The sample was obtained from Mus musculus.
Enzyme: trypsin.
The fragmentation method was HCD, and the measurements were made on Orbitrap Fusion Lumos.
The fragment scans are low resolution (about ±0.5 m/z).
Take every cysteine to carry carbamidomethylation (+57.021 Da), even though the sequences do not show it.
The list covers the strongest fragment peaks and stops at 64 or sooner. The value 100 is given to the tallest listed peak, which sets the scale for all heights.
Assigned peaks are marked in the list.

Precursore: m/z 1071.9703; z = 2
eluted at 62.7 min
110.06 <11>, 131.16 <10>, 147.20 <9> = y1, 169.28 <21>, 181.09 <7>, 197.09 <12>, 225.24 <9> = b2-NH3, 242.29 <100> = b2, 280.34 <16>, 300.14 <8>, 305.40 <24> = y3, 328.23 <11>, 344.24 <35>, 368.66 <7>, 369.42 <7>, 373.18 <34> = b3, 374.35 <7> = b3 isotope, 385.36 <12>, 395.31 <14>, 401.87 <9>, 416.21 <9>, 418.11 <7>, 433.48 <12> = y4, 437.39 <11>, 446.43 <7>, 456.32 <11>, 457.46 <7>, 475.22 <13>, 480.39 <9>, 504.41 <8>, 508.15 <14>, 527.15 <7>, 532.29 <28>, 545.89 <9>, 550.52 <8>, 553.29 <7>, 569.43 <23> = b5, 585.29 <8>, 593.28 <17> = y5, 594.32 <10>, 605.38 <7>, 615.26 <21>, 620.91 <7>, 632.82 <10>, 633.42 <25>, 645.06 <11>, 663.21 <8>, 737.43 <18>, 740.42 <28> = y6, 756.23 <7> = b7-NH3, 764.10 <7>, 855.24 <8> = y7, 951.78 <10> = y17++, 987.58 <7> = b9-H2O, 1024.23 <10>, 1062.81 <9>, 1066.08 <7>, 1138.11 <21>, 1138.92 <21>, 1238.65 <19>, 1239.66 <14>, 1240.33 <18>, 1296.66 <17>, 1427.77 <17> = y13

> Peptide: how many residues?
Its length is 19 residues.

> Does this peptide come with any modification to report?
Yes, oxidation on M6.

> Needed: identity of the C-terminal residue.
Lysine [K].

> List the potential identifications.
LQMPVM[Oxidation]GMTPADDFCQGTK
Posterior probability: 85%
Alternative assignments: LQMPVMGM[Oxidation]TPADDFCQGTK, probability 5%
The fragments leave the site open.